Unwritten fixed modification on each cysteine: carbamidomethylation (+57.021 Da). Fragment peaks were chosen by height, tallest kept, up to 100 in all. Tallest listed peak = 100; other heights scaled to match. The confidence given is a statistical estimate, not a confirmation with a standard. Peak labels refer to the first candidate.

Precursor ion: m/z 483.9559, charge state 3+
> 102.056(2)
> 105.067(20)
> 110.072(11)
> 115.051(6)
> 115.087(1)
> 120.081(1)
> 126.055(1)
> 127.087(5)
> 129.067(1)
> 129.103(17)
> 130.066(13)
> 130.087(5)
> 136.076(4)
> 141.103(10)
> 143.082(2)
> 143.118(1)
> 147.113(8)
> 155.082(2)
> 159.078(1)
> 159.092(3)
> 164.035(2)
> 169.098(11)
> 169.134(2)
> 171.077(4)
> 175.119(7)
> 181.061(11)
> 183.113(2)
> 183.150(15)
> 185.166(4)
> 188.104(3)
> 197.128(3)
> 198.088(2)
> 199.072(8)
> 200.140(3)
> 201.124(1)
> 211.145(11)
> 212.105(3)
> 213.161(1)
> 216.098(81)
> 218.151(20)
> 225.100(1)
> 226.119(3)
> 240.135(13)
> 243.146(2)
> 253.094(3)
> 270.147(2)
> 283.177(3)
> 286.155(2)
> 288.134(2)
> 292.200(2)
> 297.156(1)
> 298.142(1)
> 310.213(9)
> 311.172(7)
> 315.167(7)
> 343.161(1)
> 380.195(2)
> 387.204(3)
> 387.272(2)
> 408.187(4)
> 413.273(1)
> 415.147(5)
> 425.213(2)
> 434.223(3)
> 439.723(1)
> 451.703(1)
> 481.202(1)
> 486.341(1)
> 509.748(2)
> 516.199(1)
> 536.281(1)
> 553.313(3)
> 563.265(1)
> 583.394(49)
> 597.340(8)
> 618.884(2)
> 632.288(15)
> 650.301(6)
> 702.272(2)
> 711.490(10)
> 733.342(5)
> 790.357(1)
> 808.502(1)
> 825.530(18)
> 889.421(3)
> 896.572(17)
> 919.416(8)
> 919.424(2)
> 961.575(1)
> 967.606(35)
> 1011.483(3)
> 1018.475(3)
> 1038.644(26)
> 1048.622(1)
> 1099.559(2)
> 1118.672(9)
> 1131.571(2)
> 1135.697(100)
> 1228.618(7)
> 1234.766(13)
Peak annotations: 175.12 [y1] | 387.27 [y3] | 486.34 [y4] | 583.39 [y5] | 292.20 [y5(2+)] | 711.49 [y6] | 825.53 [y7] | 413.27 [y7(2+)] | 896.57 [y8] | 967.61 [y9] | 1038.64 [y10] | 1135.70 [y11] | 1234.77 [y12] | 216.10 [b2] | 315.17 [b3] | 808.50 [y7-NH3] | 1118.67 [y11-NH3] | 198.09 [b2-H2O] | 199.07 [b2-NH3] | 297.16 [b3-H2O] | 298.14 [b3-NH3] | 536.28 [b6-H2O] | 188.10 [a2] | 115.09 [int(AA-CO)] | 141.10 [int(PA-CO)] | 143.08 [int(AA)] | 169.10 [int(PA)] | 169.13 [int(VP-CO)] | 185.17 [int(VL-CO)] | 197.13 [int(VP)] | 213.16 [int(VL)] | 240.14 [int(PAA)] | 243.15 [int(NK)] | 311.17 [int(PAAA)] | 425.21 [int(PAAAN)] | 553.31 [int(PAAANK)]
Matches:
1) SQVPAAANKPVVLR	secure, 99%
Mods: none
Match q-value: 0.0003
Protein match: 3-hydroxy-5-phosphonooxypentane-2,4-dione thiolase (lsrF, A0A7H8UDP2)
Location: 94-107
Taxon: Enterobacter cloacae
Precursor neutral mass: 1448.846 Da

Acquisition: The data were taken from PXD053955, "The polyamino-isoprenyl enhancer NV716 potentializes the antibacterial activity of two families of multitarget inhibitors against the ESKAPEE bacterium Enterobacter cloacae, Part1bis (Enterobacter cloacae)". The sample comes from Enterobacter cloacae. Proteolytic enzyme: trypsin. Spectra from Q Exactive Plus. Multiply charged fragments may be listed at their singly charged m/z, since the data were charge-deconvoluted.